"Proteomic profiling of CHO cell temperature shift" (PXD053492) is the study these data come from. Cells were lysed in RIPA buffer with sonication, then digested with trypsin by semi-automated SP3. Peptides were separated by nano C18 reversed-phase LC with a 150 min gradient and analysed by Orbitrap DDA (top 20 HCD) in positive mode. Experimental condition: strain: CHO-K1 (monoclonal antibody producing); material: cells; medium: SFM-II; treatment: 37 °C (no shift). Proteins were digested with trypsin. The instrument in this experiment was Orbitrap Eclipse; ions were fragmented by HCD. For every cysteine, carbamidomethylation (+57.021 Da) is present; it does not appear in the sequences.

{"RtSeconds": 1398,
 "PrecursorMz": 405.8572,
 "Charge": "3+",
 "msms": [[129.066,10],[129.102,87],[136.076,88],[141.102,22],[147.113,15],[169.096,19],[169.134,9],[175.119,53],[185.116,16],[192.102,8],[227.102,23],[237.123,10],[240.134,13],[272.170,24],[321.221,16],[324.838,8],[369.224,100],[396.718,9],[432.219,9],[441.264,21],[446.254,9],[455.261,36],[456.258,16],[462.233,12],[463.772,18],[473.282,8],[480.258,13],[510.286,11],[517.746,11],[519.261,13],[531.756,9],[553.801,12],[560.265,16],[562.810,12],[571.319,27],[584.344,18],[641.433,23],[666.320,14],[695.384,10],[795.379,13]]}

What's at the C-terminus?
It is arginine (R).

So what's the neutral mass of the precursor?
Using (m/z − 1.00728) × 3, the mass is 1214.550 Da.

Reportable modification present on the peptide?
No, nothing to report.

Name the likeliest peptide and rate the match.
YEKEFSQER
ID confidence: confident, 99%

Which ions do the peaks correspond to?
Imm-Y: 136.076
y1+: 175.119
y3+: 432.219
y7++: 462.233
y8-H2O++: 517.746
y5+: 666.320